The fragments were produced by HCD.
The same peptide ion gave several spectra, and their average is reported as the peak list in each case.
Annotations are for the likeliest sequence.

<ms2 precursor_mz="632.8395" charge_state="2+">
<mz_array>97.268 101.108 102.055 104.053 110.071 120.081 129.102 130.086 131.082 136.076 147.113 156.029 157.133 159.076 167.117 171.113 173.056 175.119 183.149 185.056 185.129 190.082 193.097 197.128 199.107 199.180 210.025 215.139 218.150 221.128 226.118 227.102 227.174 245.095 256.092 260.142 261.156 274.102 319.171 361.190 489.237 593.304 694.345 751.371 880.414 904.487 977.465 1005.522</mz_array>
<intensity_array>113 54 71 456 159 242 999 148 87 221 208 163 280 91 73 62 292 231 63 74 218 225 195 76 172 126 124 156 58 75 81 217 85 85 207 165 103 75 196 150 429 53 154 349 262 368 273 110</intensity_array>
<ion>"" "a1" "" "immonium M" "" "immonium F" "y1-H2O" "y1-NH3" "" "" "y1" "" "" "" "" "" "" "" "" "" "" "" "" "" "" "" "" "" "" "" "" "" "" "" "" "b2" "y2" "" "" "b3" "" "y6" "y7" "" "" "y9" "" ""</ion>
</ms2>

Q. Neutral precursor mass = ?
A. The expression (m/z − 1.00728) × 2 evaluates to 1263.664 Da.

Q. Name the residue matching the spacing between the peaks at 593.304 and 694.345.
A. Between the peaks lies a gap of 101.041, matching threonine (T), for which the residue mass is 101.048.

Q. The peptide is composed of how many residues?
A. Its length is 12 residues.

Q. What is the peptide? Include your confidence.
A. KMTPITGGFANK
Match confidence: 0.99

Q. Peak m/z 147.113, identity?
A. That's y1 at m/z 147.113, in other words the last residue (K), charge 1+.

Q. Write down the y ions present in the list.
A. y1, y2, y6, y7 and y9.

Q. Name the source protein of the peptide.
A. Outer membrane porin PhoE (phoE, P02932), residues 253 to 264.